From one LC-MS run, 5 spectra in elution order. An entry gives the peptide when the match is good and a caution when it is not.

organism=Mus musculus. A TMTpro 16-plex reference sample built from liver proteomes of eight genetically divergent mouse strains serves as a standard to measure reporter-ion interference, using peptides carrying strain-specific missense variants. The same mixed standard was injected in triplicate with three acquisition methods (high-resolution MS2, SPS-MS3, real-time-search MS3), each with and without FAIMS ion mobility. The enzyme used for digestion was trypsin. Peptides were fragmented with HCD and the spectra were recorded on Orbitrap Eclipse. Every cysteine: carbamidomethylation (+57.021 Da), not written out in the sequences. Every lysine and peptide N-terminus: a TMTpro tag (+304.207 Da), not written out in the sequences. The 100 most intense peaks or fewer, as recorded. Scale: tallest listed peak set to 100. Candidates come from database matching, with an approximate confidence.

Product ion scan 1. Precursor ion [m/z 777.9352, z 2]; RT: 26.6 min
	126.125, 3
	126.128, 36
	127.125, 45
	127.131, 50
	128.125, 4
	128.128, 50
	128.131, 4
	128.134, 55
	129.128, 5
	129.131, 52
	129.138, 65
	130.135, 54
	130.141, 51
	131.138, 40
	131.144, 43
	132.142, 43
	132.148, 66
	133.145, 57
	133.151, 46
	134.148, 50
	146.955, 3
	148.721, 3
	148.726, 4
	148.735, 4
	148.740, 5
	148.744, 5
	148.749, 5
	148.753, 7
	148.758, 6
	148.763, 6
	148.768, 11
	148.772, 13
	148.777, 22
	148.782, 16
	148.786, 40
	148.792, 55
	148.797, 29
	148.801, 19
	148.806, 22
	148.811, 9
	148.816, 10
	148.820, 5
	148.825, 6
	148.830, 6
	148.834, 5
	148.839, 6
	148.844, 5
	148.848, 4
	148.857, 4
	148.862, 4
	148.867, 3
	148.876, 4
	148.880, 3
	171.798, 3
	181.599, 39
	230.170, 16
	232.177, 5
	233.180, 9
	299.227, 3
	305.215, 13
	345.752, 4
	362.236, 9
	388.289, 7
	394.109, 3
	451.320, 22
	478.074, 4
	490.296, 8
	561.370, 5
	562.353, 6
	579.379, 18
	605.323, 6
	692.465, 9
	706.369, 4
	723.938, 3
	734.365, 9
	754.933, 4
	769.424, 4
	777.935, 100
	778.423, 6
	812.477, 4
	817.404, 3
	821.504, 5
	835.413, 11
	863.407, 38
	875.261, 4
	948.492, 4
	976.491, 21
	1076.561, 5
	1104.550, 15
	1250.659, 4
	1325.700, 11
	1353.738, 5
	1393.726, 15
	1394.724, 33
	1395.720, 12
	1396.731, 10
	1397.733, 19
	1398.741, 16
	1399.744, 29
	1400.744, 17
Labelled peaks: 451.320 -> y(1), 579.379 -> y(2), 692.465 -> y(3), 821.504 -> y(4), 362.236 -> b(1), 490.296 -> b(2), 605.323 -> b(3), 734.365 -> b(4), 863.407 -> b(5), 976.491 -> b(6), 1104.550 -> b(7), 561.370 -> y(2)-H2O, 562.353 -> y(2)-NH3, 706.369 -> a(4), 835.413 -> a(5), 948.492 -> a(6), 1076.561 -> a(7), 769.424 -> parent-NH3++, 777.935 -> parent++, 305.215 -> cleaved tag, 126.125 -> reporter, 126.128 -> reporter, 127.125 -> reporter, 127.131 -> reporter, 128.125 -> reporter, 128.128 -> reporter, 128.131 -> reporter, 128.134 -> reporter, 129.128 -> reporter, 129.131 -> reporter, 129.138 -> reporter, 130.135 -> reporter, 130.141 -> reporter, 131.138 -> reporter, 131.144 -> reporter, 132.142 -> reporter, 132.148 -> reporter, 133.145 -> reporter, 133.151 -> reporter, 134.148 -> reporter, 778.423 -> parent++ 13C
Sequence: GQS[+27.9949]EEIQK - strong

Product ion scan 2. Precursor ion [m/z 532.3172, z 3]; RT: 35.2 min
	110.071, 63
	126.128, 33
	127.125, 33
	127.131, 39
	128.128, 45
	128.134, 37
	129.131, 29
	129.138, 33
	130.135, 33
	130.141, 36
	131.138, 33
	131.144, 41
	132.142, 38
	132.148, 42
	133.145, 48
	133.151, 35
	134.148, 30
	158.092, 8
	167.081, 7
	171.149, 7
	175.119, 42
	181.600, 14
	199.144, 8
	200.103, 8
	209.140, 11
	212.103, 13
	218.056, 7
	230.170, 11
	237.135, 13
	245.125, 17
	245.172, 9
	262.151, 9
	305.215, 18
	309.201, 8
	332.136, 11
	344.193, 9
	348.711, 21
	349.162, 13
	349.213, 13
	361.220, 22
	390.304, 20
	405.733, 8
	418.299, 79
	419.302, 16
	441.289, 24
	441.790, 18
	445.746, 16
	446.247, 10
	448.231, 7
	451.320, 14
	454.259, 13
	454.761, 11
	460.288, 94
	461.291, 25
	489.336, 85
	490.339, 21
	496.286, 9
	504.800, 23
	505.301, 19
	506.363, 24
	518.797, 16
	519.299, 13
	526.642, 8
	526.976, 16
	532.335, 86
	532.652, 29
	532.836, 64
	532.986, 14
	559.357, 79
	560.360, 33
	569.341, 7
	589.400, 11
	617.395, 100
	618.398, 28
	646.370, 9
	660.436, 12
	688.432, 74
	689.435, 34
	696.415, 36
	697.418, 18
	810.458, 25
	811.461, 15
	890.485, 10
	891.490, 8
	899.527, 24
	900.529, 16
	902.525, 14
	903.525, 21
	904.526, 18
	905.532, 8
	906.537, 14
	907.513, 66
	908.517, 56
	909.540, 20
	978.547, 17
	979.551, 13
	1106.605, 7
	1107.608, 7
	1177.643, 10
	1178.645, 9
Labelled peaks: 175.119 -> y(1), 262.151 -> y(2), 361.220 -> y(3), 460.288 -> y(4), 559.357 -> y(5), 696.415 -> y(6), 348.711 -> y(6)++, 810.458 -> y(7), 405.733 -> y(7)++, 907.513 -> y(8), 454.259 -> y(8)++, 978.547 -> y(9), 1106.605 -> y(10), 1177.643 -> y(11), 418.299 -> b(1), 489.336 -> b(2), 617.395 -> b(3), 688.432 -> b(4), 899.527 -> b(6), 518.797 -> b(7)++, 158.092 -> y(1)-NH3, 245.125 -> y(2)-NH3, 344.193 -> y(3)-NH3, 890.485 -> y(8)-NH3, 445.746 -> y(8)-NH3++, 390.304 -> a(1), 589.400 -> a(3), 660.436 -> a(4), 526.642 -> parent-NH3+++, 171.149 -> int(VV-CO), 199.144 -> int(VV), 200.103 -> int(AQ), 209.140 -> int(HV-CO), 212.103 -> int(PN), 237.135 -> int(HV), 349.162 -> int(PNH), 448.231 -> int(PNHV), 646.370 -> int(PNHVVV), 110.071 -> imm H, 305.215 -> cleaved tag, 126.128 -> reporter, 127.125 -> reporter, 127.131 -> reporter, 128.128 -> reporter, 128.134 -> reporter, 129.131 -> reporter, 129.138 -> reporter, 130.135 -> reporter, 130.141 -> reporter, 131.138 -> reporter, 131.144 -> reporter, 132.142 -> reporter, 132.148 -> reporter, 133.145 -> reporter, 133.151 -> reporter, 134.148 -> reporter, 349.213 -> y(6)++ 13C, 419.302 -> b(1) 13C, 446.247 -> y(8)-NH3++ 13C, 454.761 -> y(8)++ 13C, 461.291 -> y(4) 13C, 490.339 -> b(2) 13C, 519.299 -> b(7)++ 13C, 560.360 -> y(5) 13C, 618.398 -> b(3) 13C, 689.435 -> b(4) 13C, 697.418 -> y(6) 13C, 811.461 -> y(7) 13C, 891.490 -> y(8)-NH3 13C, 900.529 -> b(6) 13C, 908.517 -> y(8) 13C, 979.551 -> y(9) 13C, 1107.608 -> y(10) 13C, 1178.645 -> y(11) 13C
Sequence: LAQAPNHVVVSR - very strong

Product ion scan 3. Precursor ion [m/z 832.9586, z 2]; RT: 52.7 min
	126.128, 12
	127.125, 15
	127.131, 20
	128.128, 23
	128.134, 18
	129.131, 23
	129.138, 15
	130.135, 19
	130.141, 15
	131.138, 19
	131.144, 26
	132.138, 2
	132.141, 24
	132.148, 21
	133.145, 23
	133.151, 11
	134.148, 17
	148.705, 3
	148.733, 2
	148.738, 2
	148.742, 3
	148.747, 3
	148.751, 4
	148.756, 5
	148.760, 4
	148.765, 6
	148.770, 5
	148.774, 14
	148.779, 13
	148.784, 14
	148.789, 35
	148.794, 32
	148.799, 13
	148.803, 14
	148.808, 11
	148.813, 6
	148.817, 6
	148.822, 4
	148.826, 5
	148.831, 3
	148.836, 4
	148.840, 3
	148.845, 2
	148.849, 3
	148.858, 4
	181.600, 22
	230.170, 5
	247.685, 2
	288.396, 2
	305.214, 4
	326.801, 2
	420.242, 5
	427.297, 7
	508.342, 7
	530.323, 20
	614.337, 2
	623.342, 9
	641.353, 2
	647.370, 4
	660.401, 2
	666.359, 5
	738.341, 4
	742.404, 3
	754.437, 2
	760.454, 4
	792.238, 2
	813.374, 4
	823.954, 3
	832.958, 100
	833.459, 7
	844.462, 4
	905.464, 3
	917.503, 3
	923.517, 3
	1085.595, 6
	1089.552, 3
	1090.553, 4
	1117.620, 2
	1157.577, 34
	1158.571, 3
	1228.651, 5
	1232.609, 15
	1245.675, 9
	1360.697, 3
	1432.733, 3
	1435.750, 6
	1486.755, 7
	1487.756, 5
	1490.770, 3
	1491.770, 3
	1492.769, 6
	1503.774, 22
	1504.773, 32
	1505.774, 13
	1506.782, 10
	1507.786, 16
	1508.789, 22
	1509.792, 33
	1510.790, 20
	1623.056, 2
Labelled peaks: 508.342 -> y(2), 742.404 -> y(4), 905.464 -> y(5), 1117.620 -> y(7), 1245.675 -> y(8), 623.342 -> y(8)++, 420.242 -> b(1), 647.370 -> b(3), 760.454 -> b(4), 923.517 -> b(5), 1157.577 -> b(7), 1228.651 -> y(8)-NH3, 614.337 -> y(8)-H2O++, 823.954 -> parent-H2O++, 832.958 -> parent++, 305.214 -> cleaved tag, 126.128 -> reporter, 127.125 -> reporter, 127.131 -> reporter, 128.128 -> reporter, 128.134 -> reporter, 129.131 -> reporter, 129.138 -> reporter, 130.135 -> reporter, 130.141 -> reporter, 131.138 -> reporter, 131.144 -> reporter, 132.138 -> reporter, 132.141 -> reporter, 132.148 -> reporter, 133.145 -> reporter, 133.151 -> reporter, 134.148 -> reporter, 833.459 -> parent++ 13C, 1158.571 -> b(7) 13C
Sequence: DQVIYPDGK and a sodium ion in place of a proton (+21.982 Da), position not fixed by the fragments - weak

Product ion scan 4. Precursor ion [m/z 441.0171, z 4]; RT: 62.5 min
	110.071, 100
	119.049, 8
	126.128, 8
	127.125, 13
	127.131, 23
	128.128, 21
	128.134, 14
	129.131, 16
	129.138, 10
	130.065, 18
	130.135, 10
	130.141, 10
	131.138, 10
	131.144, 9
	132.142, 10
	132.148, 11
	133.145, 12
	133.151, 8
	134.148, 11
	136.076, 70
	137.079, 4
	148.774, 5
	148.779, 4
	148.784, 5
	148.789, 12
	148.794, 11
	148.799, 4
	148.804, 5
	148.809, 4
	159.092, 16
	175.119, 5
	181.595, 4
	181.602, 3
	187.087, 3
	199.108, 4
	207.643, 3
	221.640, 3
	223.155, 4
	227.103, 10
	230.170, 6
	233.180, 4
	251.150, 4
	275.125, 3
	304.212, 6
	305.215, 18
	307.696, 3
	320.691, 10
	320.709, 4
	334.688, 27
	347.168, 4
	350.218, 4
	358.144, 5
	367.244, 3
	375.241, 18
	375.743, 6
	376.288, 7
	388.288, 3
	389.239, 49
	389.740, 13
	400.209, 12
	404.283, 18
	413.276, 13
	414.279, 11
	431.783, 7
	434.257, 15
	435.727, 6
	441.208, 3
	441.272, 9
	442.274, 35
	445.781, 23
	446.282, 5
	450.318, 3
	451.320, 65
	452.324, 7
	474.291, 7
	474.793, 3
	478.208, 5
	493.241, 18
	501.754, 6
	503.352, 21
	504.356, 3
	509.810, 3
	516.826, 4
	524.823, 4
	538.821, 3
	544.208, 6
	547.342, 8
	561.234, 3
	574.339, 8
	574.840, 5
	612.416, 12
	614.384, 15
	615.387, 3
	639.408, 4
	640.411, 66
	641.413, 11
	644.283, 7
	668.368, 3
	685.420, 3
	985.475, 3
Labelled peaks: 451.320 -> y(1), 614.384 -> y(2), 307.696 -> y(2)++, 685.420 -> y(3), 404.283 -> b(1), 503.352 -> b(2), 640.411 -> b(3), 320.709 -> b(3)++, 389.239 -> b(4)++, 445.781 -> b(5)++, 538.821 -> b(6)++, 574.339 -> b(7)++, 376.288 -> a(1), 612.416 -> a(3), 223.155 -> int(HL-CO), 251.150 -> int(HL), 275.125 -> int(HH), 110.071 -> imm H, 136.076 -> imm Y, 159.092 -> imm W, 305.215 -> cleaved tag, 126.128 -> reporter, 127.125 -> reporter, 127.131 -> reporter, 128.128 -> reporter, 128.134 -> reporter, 129.131 -> reporter, 129.138 -> reporter, 130.135 -> reporter, 130.141 -> reporter, 131.138 -> reporter, 131.144 -> reporter, 132.142 -> reporter, 132.148 -> reporter, 133.145 -> reporter, 133.151 -> reporter, 134.148 -> reporter, 137.079 -> imm Y 13C, 389.740 -> b(4)++ 13C, 446.282 -> b(5)++ 13C, 452.324 -> y(1) 13C, 504.356 -> b(2) 13C, 574.840 -> b(7)++ 13C, 615.387 -> y(2) 13C, 641.413 -> b(3) 13C
Sequence: VVHHLWAYK - very strong

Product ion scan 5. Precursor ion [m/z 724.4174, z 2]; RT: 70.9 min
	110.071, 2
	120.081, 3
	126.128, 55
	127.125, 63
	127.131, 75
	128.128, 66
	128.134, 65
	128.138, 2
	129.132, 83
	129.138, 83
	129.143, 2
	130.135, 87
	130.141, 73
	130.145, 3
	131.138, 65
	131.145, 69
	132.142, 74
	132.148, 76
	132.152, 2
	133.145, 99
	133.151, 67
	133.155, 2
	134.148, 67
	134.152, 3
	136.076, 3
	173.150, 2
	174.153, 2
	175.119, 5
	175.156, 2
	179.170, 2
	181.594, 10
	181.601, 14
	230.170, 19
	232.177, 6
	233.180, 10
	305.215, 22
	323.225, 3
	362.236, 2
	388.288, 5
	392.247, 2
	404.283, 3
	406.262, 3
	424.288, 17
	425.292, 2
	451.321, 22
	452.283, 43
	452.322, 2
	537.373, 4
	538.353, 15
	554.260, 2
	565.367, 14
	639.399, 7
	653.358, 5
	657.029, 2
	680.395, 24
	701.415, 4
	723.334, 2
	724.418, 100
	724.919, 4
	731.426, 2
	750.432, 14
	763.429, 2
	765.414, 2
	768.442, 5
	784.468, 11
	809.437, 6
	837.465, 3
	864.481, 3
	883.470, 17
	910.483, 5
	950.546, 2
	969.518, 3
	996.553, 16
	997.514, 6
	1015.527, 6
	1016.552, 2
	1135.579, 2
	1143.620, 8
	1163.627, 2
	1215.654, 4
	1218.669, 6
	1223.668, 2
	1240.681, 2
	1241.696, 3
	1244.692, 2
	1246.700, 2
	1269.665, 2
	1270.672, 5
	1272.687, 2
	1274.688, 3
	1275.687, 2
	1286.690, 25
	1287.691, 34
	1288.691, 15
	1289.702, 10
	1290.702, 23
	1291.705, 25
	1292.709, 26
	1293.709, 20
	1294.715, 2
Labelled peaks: 451.321 -> y(1), 538.353 -> y(2), 639.399 -> y(3), 768.442 -> y(4), 883.470 -> y(5), 996.553 -> y(6), 452.283 -> b(1), 565.367 -> b(2), 680.395 -> b(3), 809.437 -> b(4), 910.483 -> b(5), 997.514 -> b(6), 750.432 -> y(4)-H2O, 424.288 -> a(1), 537.373 -> a(2), 969.518 -> a(6), 724.418 -> parent++, 120.081 -> imm F, 305.215 -> cleaved tag, 126.128 -> reporter, 127.125 -> reporter, 127.131 -> reporter, 128.128 -> reporter, 128.134 -> reporter, 128.138 -> reporter, 129.132 -> reporter, 129.138 -> reporter, 129.143 -> reporter, 130.135 -> reporter, 130.141 -> reporter, 130.145 -> reporter, 131.138 -> reporter, 131.145 -> reporter, 132.142 -> reporter, 132.148 -> reporter, 132.152 -> reporter, 133.145 -> reporter, 133.151 -> reporter, 133.155 -> reporter, 134.148 -> reporter, 134.152 -> reporter, 425.292 -> a(1) 13C, 452.322 -> y(1) 13C, 724.919 -> parent++ 13C
Sequence: FIDT[+27.9949]TSK - strong